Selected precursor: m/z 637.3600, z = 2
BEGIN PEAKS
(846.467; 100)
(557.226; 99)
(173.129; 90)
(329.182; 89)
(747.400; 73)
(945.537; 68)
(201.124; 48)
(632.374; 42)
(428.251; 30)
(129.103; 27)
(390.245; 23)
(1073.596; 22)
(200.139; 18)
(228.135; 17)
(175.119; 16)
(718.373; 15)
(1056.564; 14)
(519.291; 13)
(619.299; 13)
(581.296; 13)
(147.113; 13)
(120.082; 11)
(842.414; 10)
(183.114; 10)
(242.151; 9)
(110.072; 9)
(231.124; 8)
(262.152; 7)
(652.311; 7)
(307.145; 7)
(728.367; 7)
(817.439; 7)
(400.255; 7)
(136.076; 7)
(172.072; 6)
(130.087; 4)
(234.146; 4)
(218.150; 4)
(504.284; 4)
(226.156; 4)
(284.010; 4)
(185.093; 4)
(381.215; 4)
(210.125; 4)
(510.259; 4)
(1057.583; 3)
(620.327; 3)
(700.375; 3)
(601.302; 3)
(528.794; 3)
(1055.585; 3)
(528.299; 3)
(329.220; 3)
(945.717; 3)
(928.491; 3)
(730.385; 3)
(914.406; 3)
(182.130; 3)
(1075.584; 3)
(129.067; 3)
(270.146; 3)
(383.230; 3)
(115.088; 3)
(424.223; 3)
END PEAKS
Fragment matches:
* 129.10 = y1-H2O
* 130.09 = y1-NH3
* 147.11 = y1
* 173.13 = a2
* 183.11 = b2-H2O
* 200.14 = QV-CO internal
* 201.12 = b2
* 228.14 = QV internal
* 242.15 = LQ internal
* 329.18 = b3
* 390.25 = y3
* 400.26 = a4
* 428.25 = b4
* 519.29 = y4
* 528.30 = y9-H2O++
* 528.79 = y9-NH3++
* 632.37 = y5
* 747.40 = y6
* 846.47 = y7
* 945.54 = y8
* 1055.59 = y9-H2O
* 1056.56 = y9-NH3
* 1073.60 = y9
Candidate: SLQVVDLESRK
Certainty: very high, 99%
Could also be: nothing close
PTMs: none | Monoisotopic mass: 1272.7038 Da | Precursor mass error: +1.3 ppm | Explained intensity: 69% | Protein: Integrator complex assembly factor WDR73 (WDR73, Q6P4I2) | Neutral mass: 1272.705 Da

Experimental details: This one is from Homo sapiens. The sample: strain: HEK293T; material: cells; method: Q Exactive, data-dependent MS/MS. The sample was digested using trypsin. Fragmentation method: HCD.